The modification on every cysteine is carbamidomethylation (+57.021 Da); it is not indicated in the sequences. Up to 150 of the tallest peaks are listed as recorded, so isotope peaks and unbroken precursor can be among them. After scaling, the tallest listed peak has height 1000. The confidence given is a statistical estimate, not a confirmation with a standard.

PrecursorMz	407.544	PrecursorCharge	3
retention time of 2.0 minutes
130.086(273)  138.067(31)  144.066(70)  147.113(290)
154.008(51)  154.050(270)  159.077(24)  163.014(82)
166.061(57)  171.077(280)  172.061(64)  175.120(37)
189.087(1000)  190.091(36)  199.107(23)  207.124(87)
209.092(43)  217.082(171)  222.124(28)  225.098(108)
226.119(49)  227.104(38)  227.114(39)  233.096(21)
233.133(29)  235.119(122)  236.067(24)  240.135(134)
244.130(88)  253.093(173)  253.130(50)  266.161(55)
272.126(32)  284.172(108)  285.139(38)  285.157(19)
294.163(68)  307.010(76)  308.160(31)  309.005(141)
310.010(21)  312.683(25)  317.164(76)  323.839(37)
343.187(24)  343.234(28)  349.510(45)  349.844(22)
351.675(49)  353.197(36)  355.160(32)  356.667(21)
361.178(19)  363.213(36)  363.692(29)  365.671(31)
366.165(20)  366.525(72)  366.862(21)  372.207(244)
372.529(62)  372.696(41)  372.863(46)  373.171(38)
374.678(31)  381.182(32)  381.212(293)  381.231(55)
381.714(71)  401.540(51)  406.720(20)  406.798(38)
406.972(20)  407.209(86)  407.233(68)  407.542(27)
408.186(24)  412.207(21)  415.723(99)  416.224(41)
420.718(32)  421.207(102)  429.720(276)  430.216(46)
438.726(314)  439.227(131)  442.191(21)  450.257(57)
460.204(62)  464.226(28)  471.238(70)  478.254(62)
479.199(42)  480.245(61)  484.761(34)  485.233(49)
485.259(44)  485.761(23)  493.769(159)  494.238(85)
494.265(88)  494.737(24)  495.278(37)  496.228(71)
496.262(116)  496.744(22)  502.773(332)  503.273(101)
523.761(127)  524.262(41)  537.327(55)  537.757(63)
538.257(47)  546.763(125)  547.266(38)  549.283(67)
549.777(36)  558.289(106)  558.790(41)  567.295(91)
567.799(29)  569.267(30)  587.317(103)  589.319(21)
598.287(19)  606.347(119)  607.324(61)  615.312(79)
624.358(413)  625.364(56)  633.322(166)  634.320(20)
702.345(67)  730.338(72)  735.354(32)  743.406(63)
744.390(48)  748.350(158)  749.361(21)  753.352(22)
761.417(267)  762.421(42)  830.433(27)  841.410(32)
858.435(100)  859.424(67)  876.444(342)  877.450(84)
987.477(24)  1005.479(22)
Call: SEKDHSRPHK
Probability correct: 0.99
Modifications: none
Molecular formula: C50H81N19O17
Intensity explained: 57%
Protein match: Synaptopodin-2 (SYNPO2, Q9UMS6)
Taxon: Homo sapiens
Precursor neutral mass: 1219.610 Da
Order not shown by the fragments: R7-P8
Matched peaks:
130.086  y1-NH3
147.113  y1
189.087  a2
190.091  a2 iso1
207.124  internal PH-CO
217.082  b2
225.098  internal HS
235.119  internal PH
244.130  internal KD
253.093  internal DH
266.161  y2-H2O
284.172  y2
312.683  y5++
355.160  internal EKD-H2O
363.213  y3-H2O
372.207  y6-H2O++
372.696  y6-NH3++
373.171  internal EKD
381.212  y6++
381.714  y6++ iso1
401.540  p-H2O+++
407.542  p+++
429.720  y7-H2O++
430.216  y7-NH3++
438.726  y7++
439.227  y7++ iso1
442.191  b4-H2O
460.204  b4
478.254  internal HSRP
493.769  y8-H2O++
496.228  internal DHSR
502.773  y8++
503.273  y8++ iso1
537.327  y4
537.757  b9++
538.257  b9++ iso1
558.289  y9-H2O++
558.790  y9-H2O++ iso1
567.295  y9++
567.799  y9++ iso1
606.347  y5-H2O
624.358  y5
625.364  y5 iso1
743.406  y6-H2O
744.390  y6-NH3
761.417  y6
762.421  y6 iso1
858.435  y7-H2O
859.424  y7-NH3
876.444  y7
877.450  y7 iso1

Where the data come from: In terms of species, the sample is from Homo sapiens. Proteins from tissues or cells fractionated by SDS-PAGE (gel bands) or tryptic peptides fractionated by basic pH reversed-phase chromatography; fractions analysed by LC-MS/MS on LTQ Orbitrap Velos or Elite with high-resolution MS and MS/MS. Experimental condition: clinical group: histologically normal; time: fetal; material: gut; extract: SDS-PAGE gel protein fractionation; method: gel fractionation, LTQ Orbitrap Velos; fraction: 04. Proteolysis: trypsin. Precursor fragmentation: HCD.